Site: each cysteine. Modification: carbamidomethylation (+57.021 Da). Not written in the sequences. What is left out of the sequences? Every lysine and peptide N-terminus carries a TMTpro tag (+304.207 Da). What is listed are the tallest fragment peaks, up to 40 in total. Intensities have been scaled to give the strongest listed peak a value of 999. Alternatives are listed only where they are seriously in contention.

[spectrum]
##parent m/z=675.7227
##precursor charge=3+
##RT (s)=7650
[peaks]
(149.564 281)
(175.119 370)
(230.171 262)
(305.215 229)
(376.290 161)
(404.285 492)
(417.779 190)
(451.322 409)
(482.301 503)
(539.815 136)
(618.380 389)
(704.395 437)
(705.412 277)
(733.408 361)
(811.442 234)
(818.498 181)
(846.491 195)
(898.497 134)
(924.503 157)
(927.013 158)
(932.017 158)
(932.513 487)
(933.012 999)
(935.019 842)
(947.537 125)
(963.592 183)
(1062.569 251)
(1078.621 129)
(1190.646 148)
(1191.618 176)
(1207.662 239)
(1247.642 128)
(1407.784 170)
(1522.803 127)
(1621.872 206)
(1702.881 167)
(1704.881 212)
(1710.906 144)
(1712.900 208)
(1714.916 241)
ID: VVDSIEDEVQKR (very strong)
Modifications: only the fixed ones
Elemental formula: C75[13C]14H151N19[15N]4O29
Explained intensity: 49%
Cleavages seen: 9 of 11
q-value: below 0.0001
Neutral mass: 2024.146 Da
Order not fixed by the main ion series: V9-K11
Marked peaks: 482.301 is y5^2, 404.285 is b1, 704.395 is y9^2, 618.380 is b3, 175.119 is y1, 705.412 is b4, 1062.569 is b7, 1207.662 is y7, 811.442 is y11^2, 305.215 is tag ion, 1621.872 is y11, 417.779 is y4^2, 963.592 is y5, 818.498 is b5, 1191.618 is b8, 1407.784 is y9, 376.290 is a1, 1190.646 is y7-17, 539.815 is y6^2, 1078.621 is y6, 1522.803 is y10, 947.537 is b6

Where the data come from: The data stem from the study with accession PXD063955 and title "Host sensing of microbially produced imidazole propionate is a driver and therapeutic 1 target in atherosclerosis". This one is from Mus musculus. The study tests whether the microbial metabolite imidazole propionate (ImP) drives atherosclerosis through the imidazoline-1 receptor in myeloid cells. Mouse bone marrow-derived macrophages and embryonic fibroblasts were treated in vitro with or without ImP (10 µM), with or without the receptor antagonist AGN192403, for 3 h, then analysed by proteomics and phosphoproteomics. The peptides result from digestion with trypsin. Recorded with HCD fragmentation (instrument: Orbitrap Fusion).